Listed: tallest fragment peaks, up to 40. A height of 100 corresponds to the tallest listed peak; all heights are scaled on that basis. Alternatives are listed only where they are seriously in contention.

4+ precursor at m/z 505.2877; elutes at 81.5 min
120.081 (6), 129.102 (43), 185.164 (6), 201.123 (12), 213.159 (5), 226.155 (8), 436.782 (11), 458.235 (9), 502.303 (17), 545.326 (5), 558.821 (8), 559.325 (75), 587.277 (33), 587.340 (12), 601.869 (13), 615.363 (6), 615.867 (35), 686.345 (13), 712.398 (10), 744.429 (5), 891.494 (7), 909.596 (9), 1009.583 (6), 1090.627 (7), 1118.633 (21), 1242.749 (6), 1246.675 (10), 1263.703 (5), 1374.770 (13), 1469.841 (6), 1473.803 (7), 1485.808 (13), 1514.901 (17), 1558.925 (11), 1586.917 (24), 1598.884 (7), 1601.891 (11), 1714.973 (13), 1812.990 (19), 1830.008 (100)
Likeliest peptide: DLKDKYKNIGAKLVQDVA [90%]
Mods: none | Chemical formula: C90H152N24O28 | Share of listed intensity explained: 38% | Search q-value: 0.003 | Neutral mass: 2017.122 Da
Fragment ions:
mz,ion
891.494,b7
1118.633,b9
1246.675,b11
1374.770,b12
744.429,b13++
1586.917,b14
1714.973,b15
1830.008,b16
1469.841,b13-H2O
1812.990,b16-NH3
201.123,a2
1090.627,a9
1558.925,a14

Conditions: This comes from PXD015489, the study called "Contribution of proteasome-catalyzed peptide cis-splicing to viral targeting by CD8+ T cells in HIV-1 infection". Sample source (organism): Homo sapiens. Sample conditions: strain: CD4.221 HLA-C*03:03 transfectant; material: B cell line cells; treatment: HIV-1 NL4-3 infection; extract: HLA class I-bound peptides (W6/32 immunoprecipitation). No enzymatic digestion preceded the measurement of these peptides. The mass spectrometer used for acquisition was Orbitrap Fusion Lumos.